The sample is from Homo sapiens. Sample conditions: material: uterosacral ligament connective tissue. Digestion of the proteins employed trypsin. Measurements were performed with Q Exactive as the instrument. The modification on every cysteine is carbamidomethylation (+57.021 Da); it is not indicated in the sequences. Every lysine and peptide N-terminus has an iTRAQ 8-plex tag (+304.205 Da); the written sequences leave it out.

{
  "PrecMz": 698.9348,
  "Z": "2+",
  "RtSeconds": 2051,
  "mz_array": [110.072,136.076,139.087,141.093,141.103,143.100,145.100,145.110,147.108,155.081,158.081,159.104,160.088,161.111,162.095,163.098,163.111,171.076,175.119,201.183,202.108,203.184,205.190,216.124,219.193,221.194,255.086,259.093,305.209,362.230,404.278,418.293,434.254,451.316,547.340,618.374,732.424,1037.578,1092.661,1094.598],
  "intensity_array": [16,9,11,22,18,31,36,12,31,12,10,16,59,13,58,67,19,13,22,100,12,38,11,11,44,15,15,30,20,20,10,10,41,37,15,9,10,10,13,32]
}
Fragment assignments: y1 +K 451.316, b1 +E 434.254, b2 +L 547.340, b3 +A 618.374, b4 +N 732.424, whole tag 305.209
Sequences that fit: {"ELANTIK": "90%"}
Precursor error: +0.3 ppm; Share of listed intensity explained: 14%; Bond coverage: 5 of 6; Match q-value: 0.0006; Protein: Protein S100-A12 (S100A12, P80511); Position in protein: 40-46; Residues whose order the peaks leave open: T5-I6